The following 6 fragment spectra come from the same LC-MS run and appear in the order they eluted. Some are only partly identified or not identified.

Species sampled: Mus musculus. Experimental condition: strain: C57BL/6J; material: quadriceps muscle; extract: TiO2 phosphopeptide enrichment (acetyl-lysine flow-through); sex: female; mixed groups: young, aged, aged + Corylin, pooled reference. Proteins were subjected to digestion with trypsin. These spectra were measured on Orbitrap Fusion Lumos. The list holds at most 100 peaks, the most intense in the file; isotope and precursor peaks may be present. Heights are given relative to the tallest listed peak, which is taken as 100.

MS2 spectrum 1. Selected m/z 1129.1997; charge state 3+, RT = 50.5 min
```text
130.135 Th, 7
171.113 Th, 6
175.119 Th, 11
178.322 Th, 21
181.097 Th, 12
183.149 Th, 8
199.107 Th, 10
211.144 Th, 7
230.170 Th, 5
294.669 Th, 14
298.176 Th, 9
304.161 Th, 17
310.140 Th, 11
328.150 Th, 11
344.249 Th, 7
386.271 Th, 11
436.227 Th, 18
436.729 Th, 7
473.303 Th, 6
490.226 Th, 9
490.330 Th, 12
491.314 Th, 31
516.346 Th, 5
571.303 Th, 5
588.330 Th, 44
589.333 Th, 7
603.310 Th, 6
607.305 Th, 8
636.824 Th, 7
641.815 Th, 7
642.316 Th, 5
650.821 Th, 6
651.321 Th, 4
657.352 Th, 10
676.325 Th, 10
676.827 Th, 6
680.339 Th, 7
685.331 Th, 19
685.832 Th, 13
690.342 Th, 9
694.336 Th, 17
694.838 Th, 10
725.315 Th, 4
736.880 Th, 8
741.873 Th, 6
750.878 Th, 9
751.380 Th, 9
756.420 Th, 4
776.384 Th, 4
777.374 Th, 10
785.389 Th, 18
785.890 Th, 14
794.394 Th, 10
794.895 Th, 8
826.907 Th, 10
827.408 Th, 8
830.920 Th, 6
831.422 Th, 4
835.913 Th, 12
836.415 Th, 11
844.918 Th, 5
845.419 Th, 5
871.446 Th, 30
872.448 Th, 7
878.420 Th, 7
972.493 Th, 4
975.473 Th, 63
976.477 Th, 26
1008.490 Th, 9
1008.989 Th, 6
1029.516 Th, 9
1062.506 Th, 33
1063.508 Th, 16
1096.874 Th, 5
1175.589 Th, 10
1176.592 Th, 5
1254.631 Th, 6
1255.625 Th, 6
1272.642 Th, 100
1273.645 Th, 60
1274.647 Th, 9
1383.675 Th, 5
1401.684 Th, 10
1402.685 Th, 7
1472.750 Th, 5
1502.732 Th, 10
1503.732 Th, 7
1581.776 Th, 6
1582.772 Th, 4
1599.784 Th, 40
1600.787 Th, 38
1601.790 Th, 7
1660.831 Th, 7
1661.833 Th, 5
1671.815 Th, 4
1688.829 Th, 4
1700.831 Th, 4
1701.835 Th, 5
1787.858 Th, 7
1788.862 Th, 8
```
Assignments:
ion	m/z
y1 +R	175.12
y2 +E	304.16
y4 +GE	490.23
y5 +L	603.31
y6 +S	690.34
y7 +S	777.37
y8 +T	878.42
y9 +P	975.47
y10 +S	1062.51
y11 +L	1175.59
y12 +P	1272.64
y12++	636.82
y13 +E	1401.68
y14 +T	1502.73
y15 +P	1599.78
y16 +T	1700.83
y17 +S	1787.86
b1 +[+229.1629]-R	386.27
y12-H2O	1254.63
y13-H2O	1383.68
y15-H2O	1581.78
b4-H3PO4	657.35
b5-H3PO4	756.42
b6-H3PO4	871.45
b6-H3PO4++	436.23
b7-H3PO4	972.49
b8-H3PO4	1029.52
b10-H3PO4++	607.31
b11-H3PO4++	650.82
b12-H3PO4++	694.34
b13-H3PO4++	750.88
b14-H3PO4++	794.39
b15-H3PO4	1688.83
b15-H3PO4++	844.92
b18-H3PO4++	1008.49
internal-LG	171.11
internal-TP-H2O	181.10
internal-PL-CO	183.15
internal-TP	199.11
internal-PL	211.14
internal-PLS	298.18
internal-PTE-H2O	310.14
internal-PTE	328.15
cleaved tag	230.17
reporter	130.14
b6-H3PO4++ isotope	436.73
b11-H3PO4++ isotope	651.32
b12-H3PO4++ isotope	694.84
b13-H3PO4++ isotope	751.38
b14-H3PO4++ isotope	794.90
b15-H3PO4++ isotope	845.42
b6-H3PO4 isotope	872.45
y9 isotope	976.48
b18-H3PO4++ isotope	1008.99
y10 isotope	1063.51
y11 isotope	1176.59
y12-H2O isotope	1255.63
y12 isotope	1273.65
y12 2nd isotope	1274.65
y13 isotope	1402.69
y14 isotope	1503.73
y15-H2O isotope	1582.77
y15 isotope	1600.79
y15 2nd isotope	1601.79
y16 isotope	1701.84
y17 isotope	1788.86
Hits:
1. [+229.1629]-RS[+79.9663]N[+0.9840]SVDTGPSSSLSTPTEPLSPTSSLGEER (prob. 90%)
Elemental formula: C133[13C]4H227N37[15N]O59P
Source protein: Glycogen [starch] synthase, muscle (Gys1, Q9Z1E4)
Location: 708-737
Residues whose order the peaks leave open: S2-L13, G27-E28

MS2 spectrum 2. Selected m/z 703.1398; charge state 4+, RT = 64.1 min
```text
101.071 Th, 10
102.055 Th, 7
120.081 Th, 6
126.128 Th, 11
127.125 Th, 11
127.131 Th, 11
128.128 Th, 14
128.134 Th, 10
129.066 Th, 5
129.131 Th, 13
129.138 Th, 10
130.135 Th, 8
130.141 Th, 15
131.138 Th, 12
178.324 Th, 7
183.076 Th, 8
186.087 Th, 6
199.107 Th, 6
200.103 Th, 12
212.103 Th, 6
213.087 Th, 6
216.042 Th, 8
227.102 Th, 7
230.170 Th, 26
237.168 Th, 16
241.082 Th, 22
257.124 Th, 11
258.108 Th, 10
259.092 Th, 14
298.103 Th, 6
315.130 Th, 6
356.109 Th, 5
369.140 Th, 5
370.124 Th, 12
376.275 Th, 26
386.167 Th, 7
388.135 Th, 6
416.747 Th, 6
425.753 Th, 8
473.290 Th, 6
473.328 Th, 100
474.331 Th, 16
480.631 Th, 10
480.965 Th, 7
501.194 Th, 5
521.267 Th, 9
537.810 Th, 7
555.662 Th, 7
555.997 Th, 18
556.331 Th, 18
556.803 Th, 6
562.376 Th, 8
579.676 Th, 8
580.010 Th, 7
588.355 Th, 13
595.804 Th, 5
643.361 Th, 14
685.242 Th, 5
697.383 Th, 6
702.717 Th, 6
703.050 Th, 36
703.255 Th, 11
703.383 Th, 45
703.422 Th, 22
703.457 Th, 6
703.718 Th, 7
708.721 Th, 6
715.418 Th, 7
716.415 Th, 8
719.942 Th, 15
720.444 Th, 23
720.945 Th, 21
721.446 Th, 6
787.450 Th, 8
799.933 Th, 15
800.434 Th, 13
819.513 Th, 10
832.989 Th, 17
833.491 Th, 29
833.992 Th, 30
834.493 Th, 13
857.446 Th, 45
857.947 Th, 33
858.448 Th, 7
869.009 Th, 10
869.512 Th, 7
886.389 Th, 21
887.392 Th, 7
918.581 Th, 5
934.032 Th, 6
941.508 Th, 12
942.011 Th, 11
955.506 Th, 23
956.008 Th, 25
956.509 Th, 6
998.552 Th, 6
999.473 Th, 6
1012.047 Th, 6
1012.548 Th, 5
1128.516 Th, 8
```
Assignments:
ion	m/z
y1 +K[+229.1629]	376.28
y2 +P	473.33
y2++	237.17
y3 +D	588.36
y4 +Q	716.42
y5 +A	787.45
b5	643.36
b6 +Y[+79.9663]	886.39
b7 +I	999.47
b8 +E	1128.52
b10++ +LK[+229.1629]	799.93
b11++ +N[+0.9840]	857.45
b13++ +PV	955.51
b14++ +I	1012.05
internal-AQD	315.13
internal-ELK[+229.1629]N[+0.9840]	715.42
imm Q	101.07
imm E	102.06
imm Y(ph)	216.04
cleaved tag	230.17
reporter	126.13
reporter	127.13
reporter	127.13
reporter	128.13
reporter	128.13
reporter	129.13
reporter	129.14
reporter	130.14
reporter	130.14
reporter	131.14
y2 isotope	474.33
b10++ isotope	800.43
b11++ isotope	857.95
b11++ 2nd isotope	858.45
b6 isotope	887.39
b13++ isotope	956.01
b13++ 2nd isotope	956.51
b14++ isotope	1012.55
Hits:
1. [+229.1629]-IGGGEY[+79.9663]IELK[+229.1629]N[+0.9840]PVIAQDPK[+229.1629] (prob. 90%)
Elemental formula: C116[13C]12H209N25[15N]3O39P
Source protein: Titin (Ttn, A2ASS6)
Location: 16348-16366
Residues whose order the peaks leave open: I1-E5, L9-K10, P12-V13

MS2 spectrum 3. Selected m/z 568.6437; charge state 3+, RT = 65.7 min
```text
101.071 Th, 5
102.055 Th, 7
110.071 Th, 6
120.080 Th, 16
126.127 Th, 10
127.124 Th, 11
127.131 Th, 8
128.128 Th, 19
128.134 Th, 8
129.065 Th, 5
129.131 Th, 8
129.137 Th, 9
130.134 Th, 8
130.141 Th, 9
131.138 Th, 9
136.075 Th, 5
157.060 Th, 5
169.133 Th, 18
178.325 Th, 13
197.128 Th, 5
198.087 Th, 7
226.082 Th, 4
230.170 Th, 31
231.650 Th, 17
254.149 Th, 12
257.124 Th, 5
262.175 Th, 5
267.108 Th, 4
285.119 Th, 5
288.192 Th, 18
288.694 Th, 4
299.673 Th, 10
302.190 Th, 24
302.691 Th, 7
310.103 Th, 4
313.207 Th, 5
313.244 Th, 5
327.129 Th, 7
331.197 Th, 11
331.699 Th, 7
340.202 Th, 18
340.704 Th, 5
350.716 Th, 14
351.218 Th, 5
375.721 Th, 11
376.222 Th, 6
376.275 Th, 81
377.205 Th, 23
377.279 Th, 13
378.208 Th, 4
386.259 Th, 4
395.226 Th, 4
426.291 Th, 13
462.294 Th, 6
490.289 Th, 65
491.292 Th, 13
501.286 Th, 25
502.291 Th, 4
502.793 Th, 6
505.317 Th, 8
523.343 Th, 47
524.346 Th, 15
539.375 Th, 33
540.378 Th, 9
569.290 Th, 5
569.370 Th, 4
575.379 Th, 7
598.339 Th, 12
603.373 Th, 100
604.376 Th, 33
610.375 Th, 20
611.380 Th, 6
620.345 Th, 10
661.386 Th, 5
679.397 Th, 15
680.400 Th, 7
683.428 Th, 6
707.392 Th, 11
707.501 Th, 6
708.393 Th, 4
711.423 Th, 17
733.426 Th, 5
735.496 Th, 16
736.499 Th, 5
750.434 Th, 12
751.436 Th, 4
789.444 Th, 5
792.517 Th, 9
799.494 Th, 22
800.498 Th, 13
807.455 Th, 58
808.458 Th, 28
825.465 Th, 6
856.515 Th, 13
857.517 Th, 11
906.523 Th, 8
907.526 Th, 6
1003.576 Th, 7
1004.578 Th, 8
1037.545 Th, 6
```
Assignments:
ion	m/z
y1 +K[+229.1629]	376.28
y2 +F	523.34
y2++	262.18
y3 +S	610.38
b1 +[+229.1629]-M[+15.9949]	377.21
b2 +I	490.29
b3 +L	603.37
b5 +PV	799.49
b6 +G	856.52
y4-H3PO4	679.40
y4-H3PO4++	340.20
y5-H3PO4	750.43
y5-H3PO4++	375.72
y6-H3PO4	807.46
y7-H3PO4	906.52
y8-H3PO4	1003.58
b2-CH4SO	426.29
b3-CH4SO	539.38
b5-CH4SO	735.50
b6-CH4SO	792.52
a2	462.29
a3	575.38
internal-GA-CO	101.07
internal-GA	129.07
internal-PV-CO	169.13
internal-PV	197.13
internal-PVG	254.15
imm F	120.08
cleaved tag	230.17
reporter	126.13
reporter	127.12
reporter	127.13
reporter	128.13
reporter	128.13
reporter	129.13
reporter	129.14
reporter	130.13
reporter	130.14
reporter	131.14
y4-H3PO4++ isotope	340.70
y5-H3PO4++ isotope	376.22
y1 isotope	377.28
b1 isotope	378.21
b2 isotope	491.29
y2 isotope	524.35
b3-CH4SO isotope	540.38
b3 isotope	604.38
y3 isotope	611.38
y4-H3PO4 isotope	680.40
b5-CH4SO isotope	736.50
y5-H3PO4 isotope	751.44
b5 isotope	800.50
y6-H3PO4 isotope	808.46
b6 isotope	857.52
y7-H3PO4 isotope	907.53
y8-H3PO4 isotope	1004.58
Hits:
1. [+229.1629]-M[+15.9949]ILPVGAS[+79.9663]SFK[+229.1629] (prob. 98%)
Elemental formula: C69[13C]8H129N14[15N]2O22PS
Source protein: Beta-enolase (Eno3, P21550)
Location: 169-179
Residues whose order the peaks leave open: P4-V5, A7-S8

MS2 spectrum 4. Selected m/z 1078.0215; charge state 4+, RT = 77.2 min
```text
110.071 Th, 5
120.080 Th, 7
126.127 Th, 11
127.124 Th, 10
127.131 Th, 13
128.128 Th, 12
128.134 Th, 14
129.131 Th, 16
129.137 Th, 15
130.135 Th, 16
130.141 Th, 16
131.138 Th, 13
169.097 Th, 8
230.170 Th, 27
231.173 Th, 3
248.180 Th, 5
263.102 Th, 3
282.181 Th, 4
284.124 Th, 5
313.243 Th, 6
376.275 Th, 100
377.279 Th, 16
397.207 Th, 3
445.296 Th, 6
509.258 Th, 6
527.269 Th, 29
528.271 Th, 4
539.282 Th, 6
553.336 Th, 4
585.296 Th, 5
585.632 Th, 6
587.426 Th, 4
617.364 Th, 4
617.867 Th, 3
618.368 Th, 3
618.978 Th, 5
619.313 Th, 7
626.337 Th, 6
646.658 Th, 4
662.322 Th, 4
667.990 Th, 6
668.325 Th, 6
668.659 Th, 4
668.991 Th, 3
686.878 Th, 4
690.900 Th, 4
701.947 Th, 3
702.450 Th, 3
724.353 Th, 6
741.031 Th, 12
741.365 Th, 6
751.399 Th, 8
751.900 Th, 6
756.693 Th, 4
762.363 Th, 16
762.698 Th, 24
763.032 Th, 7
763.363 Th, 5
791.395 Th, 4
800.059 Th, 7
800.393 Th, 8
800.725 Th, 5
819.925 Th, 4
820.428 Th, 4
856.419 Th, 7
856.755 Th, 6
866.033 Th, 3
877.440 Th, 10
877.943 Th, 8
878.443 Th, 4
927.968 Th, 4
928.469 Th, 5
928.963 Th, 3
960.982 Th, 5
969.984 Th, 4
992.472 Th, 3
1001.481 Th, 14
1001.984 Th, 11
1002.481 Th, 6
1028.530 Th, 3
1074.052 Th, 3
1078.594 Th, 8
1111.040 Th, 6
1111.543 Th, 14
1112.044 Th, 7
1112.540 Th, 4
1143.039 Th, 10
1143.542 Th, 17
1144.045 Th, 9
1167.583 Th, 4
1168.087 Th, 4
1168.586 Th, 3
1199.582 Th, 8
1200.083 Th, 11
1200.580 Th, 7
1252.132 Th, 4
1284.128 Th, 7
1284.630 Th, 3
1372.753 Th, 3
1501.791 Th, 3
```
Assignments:
ion	m/z
y1 +K[+229.1629]	376.28
b1 +[+229.1629]-K[+229.1629]	587.43
b8	1372.75
b8++	686.88
b9 +E	1501.79
b9++	751.40
b10++ +H	819.93
b11++ +D	877.44
b11+++	585.30
b12++ +T	927.97
b12+++	618.98
b13++ +M[+15.9949]	1001.48
b13+++	667.99
b16++ +PAD	1143.04
b16+++	762.36
b17++ +L	1199.58
b17+++	800.06
b13-H2O++	992.47
internal-PA	169.10
internal-DF	263.10
internal-LPA	282.18
internal-PAD	284.12
internal-PADL	397.21
internal-PAIAAD	539.28
imm H	110.07
imm F	120.08
cleaved tag	230.17
reporter	126.13
reporter	127.12
reporter	127.13
reporter	128.13
reporter	128.13
reporter	129.13
reporter	129.14
reporter	130.14
reporter	130.14
reporter	131.14
cleaved tag isotope	231.17
y1 isotope	377.28
b11+++ isotope	585.63
b12+++ isotope	619.31
b13+++ isotope	668.33
b13+++ 2nd isotope	668.66
b13+++ 3rd isotope	668.99
b9++ isotope	751.90
b16+++ isotope	762.70
b16+++ 2nd isotope	763.03
b16+++ 3rd isotope	763.36
b17+++ isotope	800.39
b17+++ 2nd isotope	800.73
b10++ isotope	820.43
b11++ isotope	877.94
b11++ 2nd isotope	878.44
b12++ isotope	928.47
b12++ 2nd isotope	928.96
b13++ isotope	1001.98
b13++ 2nd isotope	1002.48
b16++ isotope	1143.54
b16++ 2nd isotope	1144.05
b17++ isotope	1200.08
b17++ 2nd isotope	1200.58
Hits:
1. [+229.1629]-K[+229.1629]AHC[+45.9877]LSEVEHDTM[+15.9949]PADLPAIAADFVEDQEVC[+45.9877]K[+229.1629] picked at isotope +2 (prob. 80%)
2. [+229.1629]-K[+229.1629]AHC[+45.9877]LSEVEHDTM[+15.9949]PADLPAIAADFVEDQ[+0.9840]EVC[+45.9877]K[+229.1629] picked at isotope +1 (prob. 10%)
Source protein: Albumin (Alb, P07724)
Location: 310-341

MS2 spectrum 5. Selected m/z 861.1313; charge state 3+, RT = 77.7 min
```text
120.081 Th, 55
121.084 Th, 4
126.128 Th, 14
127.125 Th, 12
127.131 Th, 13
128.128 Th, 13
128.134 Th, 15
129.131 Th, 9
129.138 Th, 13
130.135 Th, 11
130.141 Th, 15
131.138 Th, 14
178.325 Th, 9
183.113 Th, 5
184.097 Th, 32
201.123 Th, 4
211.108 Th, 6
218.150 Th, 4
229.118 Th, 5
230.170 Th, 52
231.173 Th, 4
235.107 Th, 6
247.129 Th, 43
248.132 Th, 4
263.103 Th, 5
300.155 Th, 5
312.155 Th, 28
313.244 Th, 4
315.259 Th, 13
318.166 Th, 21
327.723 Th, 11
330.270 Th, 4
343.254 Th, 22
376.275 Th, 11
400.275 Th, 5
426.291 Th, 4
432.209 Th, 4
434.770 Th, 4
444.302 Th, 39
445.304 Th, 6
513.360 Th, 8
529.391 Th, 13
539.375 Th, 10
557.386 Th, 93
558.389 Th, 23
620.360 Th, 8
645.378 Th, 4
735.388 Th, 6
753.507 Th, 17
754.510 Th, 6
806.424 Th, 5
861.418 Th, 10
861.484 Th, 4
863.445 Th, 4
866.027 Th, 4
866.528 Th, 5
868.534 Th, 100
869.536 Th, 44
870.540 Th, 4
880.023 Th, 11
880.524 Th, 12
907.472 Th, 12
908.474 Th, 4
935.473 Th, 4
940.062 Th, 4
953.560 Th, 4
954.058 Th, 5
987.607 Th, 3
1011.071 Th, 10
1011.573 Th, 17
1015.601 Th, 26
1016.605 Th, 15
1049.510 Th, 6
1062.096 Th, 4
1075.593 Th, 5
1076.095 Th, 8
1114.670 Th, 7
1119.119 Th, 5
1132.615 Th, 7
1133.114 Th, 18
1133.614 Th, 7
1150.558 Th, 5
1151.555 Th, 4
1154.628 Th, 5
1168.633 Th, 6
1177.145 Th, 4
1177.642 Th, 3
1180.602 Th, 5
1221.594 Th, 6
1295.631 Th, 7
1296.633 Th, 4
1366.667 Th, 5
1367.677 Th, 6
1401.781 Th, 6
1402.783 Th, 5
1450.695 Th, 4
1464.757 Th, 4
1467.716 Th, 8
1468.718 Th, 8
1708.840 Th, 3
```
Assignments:
ion	m/z
y1 +K[+229.1629]	376.28
y7	1180.60
y8 +D	1295.63
y9 +A	1366.67
y10 +T	1467.72
b1 +[+229.1629]-I	343.25
b2 +T	444.30
b3 +L	557.39
b5 +PV	753.51
b6 +D	868.53
b7 +F	1015.60
b8 +V	1114.67
b11 +TAD	1401.78
y6-NH3	935.47
y10-NH3	1450.70
b2-H2O	426.29
b3-H2O	539.38
a1	315.26
a3	529.39
a7	987.61
internal-VT-H2O	183.11
internal-VT	201.12
internal-DF-CO	235.11
internal-DF	263.10
internal-PVD	312.16
imm F	120.08
cleaved tag	230.17
reporter	126.13
reporter	127.13
reporter	127.13
reporter	128.13
reporter	128.13
reporter	129.13
reporter	129.14
reporter	130.14
reporter	130.14
reporter	131.14
imm F isotope	121.08
cleaved tag isotope	231.17
b2 isotope	445.30
b3 isotope	558.39
b5 isotope	754.51
b6 isotope	869.54
b6 2nd isotope	870.54
b7 isotope	1016.61
y8 isotope	1296.63
y9 isotope	1367.68
b11 isotope	1402.78
y10 isotope	1468.72
Hits:
1. [+229.1629]-ITLPVDFVTADK[+100.0160]FDENAK[+229.1629] (prob. 85%)
Elemental formula: C112[13C]8H187N23[15N]2O37
Source protein: Phosphoglycerate kinase 1 (Pgk1, P09411)
Location: 280-297
Residues whose order the peaks leave open: P4-V5, K12-A17

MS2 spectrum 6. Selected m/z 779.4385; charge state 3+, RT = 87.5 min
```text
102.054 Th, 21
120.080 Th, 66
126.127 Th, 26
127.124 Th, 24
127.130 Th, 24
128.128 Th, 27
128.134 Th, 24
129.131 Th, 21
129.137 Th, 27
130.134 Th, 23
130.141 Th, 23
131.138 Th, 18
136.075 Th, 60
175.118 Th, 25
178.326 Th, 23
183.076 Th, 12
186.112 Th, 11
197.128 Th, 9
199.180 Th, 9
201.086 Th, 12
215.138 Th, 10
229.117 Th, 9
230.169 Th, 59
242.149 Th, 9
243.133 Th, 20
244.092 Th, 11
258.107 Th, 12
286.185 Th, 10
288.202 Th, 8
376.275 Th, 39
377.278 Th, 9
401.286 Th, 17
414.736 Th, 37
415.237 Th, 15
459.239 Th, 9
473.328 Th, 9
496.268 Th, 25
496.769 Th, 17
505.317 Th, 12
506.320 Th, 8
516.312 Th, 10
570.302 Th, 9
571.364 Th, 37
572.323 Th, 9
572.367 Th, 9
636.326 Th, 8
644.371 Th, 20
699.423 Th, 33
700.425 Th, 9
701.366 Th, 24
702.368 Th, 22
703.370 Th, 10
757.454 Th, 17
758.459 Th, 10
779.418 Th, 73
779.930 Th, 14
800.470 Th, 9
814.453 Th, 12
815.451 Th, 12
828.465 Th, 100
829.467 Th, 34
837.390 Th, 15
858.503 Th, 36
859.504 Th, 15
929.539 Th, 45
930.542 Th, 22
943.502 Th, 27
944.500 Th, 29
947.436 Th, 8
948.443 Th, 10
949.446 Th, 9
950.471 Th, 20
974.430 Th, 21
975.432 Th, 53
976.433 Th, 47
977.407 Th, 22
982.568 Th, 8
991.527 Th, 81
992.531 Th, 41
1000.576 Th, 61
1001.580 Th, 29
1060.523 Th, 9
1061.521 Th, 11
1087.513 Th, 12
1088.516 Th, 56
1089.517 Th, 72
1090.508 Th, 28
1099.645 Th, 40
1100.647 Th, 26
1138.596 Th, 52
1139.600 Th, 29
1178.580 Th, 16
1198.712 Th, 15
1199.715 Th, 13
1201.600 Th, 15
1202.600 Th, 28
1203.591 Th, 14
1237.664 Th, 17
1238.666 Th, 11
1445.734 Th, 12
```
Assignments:
ion	m/z
y1 +R	175.12
y2 +I	288.20
y3 +I	401.29
y4 +D	516.31
y5 +Q	644.37
y6 +L	757.45
y7 +T	858.50
y8 +A	929.54
y9 +A	1000.58
y10 +V	1099.65
y11 +V	1198.71
b2 +[+229.1629]-LK[+100.0160]	571.36
b2++	286.19
b3 +Q	699.42
b4 +E	828.47
b4++	414.74
b5 +Y	991.53
b5++	496.27
b6 +F	1138.60
b7 +V	1237.66
y9-H2O	982.57
a4	800.47
internal-TL-H2O	197.13
internal-TL	215.14
internal-DI	229.12
internal-LQ	242.15
internal-QD	244.09
internal-QE	258.11
imm E	102.05
imm F	120.08
imm Y	136.08
cleaved tag	230.17
reporter	126.13
reporter	127.12
reporter	127.13
reporter	128.13
reporter	128.13
reporter	129.13
reporter	129.14
reporter	130.13
reporter	130.14
reporter	131.14
b4++ isotope	415.24
b5++ isotope	496.77
b2 isotope	572.37
b3 isotope	700.43
y6 isotope	758.46
b4 isotope	829.47
y7 isotope	859.50
y8 isotope	930.54
b5 isotope	992.53
y9 isotope	1001.58
y10 isotope	1100.65
b6 isotope	1139.60
y11 isotope	1199.72
b7 isotope	1238.67
Hits:
1. [+229.1629]-LK[+100.0160]QEYFVVAATLQDIIR (prob. 90%)
Elemental formula: C105[13C]4H175N24[15N]O31
Residues whose order the peaks leave open: L1-K2